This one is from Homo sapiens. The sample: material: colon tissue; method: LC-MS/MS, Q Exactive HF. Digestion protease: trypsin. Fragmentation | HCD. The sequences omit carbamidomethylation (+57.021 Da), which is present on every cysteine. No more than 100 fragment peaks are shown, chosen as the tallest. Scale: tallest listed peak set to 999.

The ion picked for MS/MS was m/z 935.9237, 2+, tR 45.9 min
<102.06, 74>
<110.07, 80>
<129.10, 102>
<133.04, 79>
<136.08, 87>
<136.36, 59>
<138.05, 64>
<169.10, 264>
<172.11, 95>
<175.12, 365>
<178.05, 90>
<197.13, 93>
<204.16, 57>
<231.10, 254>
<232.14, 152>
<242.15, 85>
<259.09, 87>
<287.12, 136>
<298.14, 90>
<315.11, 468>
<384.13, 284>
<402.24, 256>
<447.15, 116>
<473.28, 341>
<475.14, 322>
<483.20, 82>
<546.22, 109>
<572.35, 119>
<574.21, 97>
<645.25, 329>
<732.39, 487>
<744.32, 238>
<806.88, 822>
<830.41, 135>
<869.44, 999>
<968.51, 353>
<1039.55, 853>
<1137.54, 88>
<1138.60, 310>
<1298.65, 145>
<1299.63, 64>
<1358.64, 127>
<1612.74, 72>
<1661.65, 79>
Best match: EEPGCCVAVHCVAGLGR
ID confidence: confident
Mods: only the fixed ones
Elemental formula: C75H123N25O25S3
Monoisotopic mass: 1869.8284 Da
Precursor mass error: +2.4 ppm
From protein: Protein tyrosine phosphatase type IVA 2 (PTP4A2, Q12974)
Protein's organism: Homo sapiens
Neutral mass: 1869.833 Da
Order not fixed by the main ion series: P3-C5, C6-V7, G14-L15
Matched peaks:
a1	102.06
Imm-H	110.07
Imm-C(cam)	133.04
y1	175.12
a2	231.10
y2	232.14
int AGL	242.15
b2	259.09
int PGC	315.11
y4	402.24
y5	473.28
int PGCC	475.14
y6	572.35
int PGCCV	574.21
int PGCCVA	645.25
y7	732.39
y15²⁺	806.88
y8	869.44
y9	968.51
y10	1039.55
y12	1298.65
y15	1612.74